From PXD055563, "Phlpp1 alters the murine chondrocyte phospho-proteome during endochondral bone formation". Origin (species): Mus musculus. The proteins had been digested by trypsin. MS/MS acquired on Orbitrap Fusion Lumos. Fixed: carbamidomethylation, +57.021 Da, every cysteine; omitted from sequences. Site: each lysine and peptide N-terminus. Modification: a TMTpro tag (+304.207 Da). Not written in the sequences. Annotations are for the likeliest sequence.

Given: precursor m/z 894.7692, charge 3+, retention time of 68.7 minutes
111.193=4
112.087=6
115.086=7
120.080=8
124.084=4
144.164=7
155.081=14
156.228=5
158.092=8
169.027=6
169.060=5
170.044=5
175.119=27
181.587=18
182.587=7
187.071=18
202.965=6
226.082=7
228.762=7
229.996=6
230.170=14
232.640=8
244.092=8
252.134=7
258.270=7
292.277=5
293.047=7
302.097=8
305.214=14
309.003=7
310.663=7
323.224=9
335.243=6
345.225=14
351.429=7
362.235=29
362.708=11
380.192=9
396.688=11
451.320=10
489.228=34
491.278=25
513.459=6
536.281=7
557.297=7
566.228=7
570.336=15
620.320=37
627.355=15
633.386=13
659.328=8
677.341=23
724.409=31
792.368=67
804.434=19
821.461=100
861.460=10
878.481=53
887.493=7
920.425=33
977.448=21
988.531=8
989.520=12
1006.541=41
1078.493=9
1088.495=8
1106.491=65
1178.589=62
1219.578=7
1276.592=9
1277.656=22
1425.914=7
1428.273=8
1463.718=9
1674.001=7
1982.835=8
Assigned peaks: 175.119 is y1, 345.225 is y3, 570.336 is y5, 627.355 is y6, 724.409 is y7, 362.708 is y7^2, 821.461 is y8, 878.481 is y9, 1006.541 is y10, 1178.589 is y12, 1277.656 is y13, 1463.718 is y15, 362.235 is b1, 491.278 is b2, 620.320 is b3, 677.341 is b4, 792.368 is b5, 920.425 is b6, 977.448 is b7, 1106.491 is b8, 1219.578 is b9, 1276.592 is b10, 158.092 is y1-NH3, 804.434 is y8-NH3, 861.460 is y9-NH3, 989.520 is y10-NH3, 659.328 is b4-H2O, 1078.493 is a8, 155.081 is internal GP, 169.060 is internal EG-H2O, 187.071 is internal EG, 244.092 is internal DQ, 252.134 is internal GPP, 302.097 is internal EGD, 380.192 is internal QGPP, 112.087 is imm R-NH3, 305.214 is cleaved tag
Top hit: GEEGDQGELGEVGDQGPPGPQGLR (secure, 99%)
Modifications: only the fixed ones
Chemical formula: C105[13C]7H177N31[15N]2O43
Theoretical neutral mass: 2681.2854 Da
Error: +0.2 ppm
Explained intensity: 73%
Cleavages seen: 20 of 23
Protein's organism: Mus musculus
Precursor neutral mass: 2681.286 Da
Residues whose order the peaks leave open: G13-D14, P20-Q21, G22-L23